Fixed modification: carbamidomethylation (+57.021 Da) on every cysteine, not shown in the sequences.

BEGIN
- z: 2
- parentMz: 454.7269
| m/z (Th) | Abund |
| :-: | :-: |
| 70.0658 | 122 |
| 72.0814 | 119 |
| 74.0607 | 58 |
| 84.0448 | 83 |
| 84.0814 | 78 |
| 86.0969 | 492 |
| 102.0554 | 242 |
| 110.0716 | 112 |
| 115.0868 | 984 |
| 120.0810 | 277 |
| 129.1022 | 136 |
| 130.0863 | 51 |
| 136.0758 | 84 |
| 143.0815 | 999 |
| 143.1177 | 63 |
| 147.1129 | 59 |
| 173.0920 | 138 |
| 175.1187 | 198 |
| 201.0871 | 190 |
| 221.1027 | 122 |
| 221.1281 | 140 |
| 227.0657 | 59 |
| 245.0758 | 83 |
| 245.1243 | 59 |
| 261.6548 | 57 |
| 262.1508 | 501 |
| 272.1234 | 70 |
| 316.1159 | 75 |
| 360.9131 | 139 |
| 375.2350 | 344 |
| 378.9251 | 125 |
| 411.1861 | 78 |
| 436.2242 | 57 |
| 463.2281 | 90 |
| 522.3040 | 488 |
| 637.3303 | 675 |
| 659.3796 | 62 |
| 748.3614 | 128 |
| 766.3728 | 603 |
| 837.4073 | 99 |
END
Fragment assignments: 175.1187 [y(1) +R], 262.1508 [y(2) +S], 375.2350 [y(3) +I], 522.3040 [y(4) +F], 261.6548 [y(4)^2], 637.3303 [y(5) +D], 766.3728 [y(6) +E], 837.4073 [y(7) +A], 143.0815 [b(2) +AA], 272.1234 [b(3) +E], 245.1243 [y(2)-NH3], 748.3614 [y(6)-H2O], 115.0868 [a(2)], 173.0920 [internal-AE-CO], 201.0871 [internal-AE], 227.0657 [internal-ED-H2O], 245.0758 [internal-ED], 316.1159 [internal-AED], 84.0448 [imm. E-H2O], 86.0969 [imm. L/I], 102.0554 [imm. E], 120.0810 [imm. F]
Shortlist:
1) AAEDFISR: near certain
Mods: none; Monoisotopic mass: 907.4399 Da; Precursor error: -0.8 ppm; Matched intensity: 80%; Backbone bonds with an ion: 7 of 7; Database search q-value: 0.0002; Observed mass: 907.439 Da

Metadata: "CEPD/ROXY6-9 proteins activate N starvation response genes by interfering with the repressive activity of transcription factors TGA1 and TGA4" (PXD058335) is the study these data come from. Species sampled: Arabidopsis thaliana. Sample details: strain: Col-0; material: root; treatment: biotin 150 µM, 1 h; extract: streptavidin pull-down of biotinylated proteins. The proteins underwent trypsin digestion. Spectra from Q Exactive HF. Peaks come from MaxQuant's processed lists, in which most multiply charged fragments are given as 1+.